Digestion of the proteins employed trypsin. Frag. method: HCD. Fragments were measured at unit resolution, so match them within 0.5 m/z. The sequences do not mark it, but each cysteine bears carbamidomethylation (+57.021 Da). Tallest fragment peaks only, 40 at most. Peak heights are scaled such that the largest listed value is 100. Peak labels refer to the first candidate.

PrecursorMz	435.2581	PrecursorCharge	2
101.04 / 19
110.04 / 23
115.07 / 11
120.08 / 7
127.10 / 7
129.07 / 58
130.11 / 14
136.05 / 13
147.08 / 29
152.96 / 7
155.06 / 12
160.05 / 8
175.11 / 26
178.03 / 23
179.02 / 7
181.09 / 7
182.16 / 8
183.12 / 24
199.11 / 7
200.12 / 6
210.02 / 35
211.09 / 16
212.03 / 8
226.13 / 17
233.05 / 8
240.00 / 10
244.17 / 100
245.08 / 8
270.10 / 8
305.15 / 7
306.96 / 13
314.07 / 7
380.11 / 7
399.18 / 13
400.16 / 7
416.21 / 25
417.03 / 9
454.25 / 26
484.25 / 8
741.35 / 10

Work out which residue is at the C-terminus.
That is lysine (K).

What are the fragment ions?
101.04 a1 | 129.07 y1-H2O | 147.08 y1 | 182.16 b2-H2O | 183.12 b2-NH3 | 200.12 b2 | 226.13 y2-H2O | 244.17 y2 | 399.18 b4-NH3 | 416.21 b4 | 417.03 b4 isotope | 454.25 y4 | 741.35 y7

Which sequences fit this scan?
KATDPLPK (confidence 0.99)

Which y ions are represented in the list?
y1, y2, y4 and y7.

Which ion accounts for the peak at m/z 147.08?
Identity of m/z 147.08: y1 - the last residue (K), charge 1+.

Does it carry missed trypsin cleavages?
1: after K1.